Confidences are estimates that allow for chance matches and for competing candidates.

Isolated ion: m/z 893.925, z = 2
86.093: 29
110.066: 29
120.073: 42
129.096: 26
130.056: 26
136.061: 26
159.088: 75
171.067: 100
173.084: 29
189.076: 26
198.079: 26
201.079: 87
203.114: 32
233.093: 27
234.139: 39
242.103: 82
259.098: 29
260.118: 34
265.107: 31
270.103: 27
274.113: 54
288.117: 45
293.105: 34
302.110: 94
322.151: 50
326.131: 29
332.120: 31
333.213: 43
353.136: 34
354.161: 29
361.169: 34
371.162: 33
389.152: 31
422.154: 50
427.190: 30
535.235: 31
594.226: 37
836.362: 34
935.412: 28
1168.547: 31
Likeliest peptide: TSAEMVDWYEELVSK
Match confidence: low
Neutral mass: 1785.835 Da
Marked peaks:
333.213	y3
371.162	b4-H2O
1168.547	y9

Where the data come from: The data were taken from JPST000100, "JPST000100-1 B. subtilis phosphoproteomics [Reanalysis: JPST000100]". Sampled organism(s): Bacillus subtilis. Recorded for this sample: extract: phosphopeptide enrichment. The protease here was trypsin. The data come from TripleTOF 5600.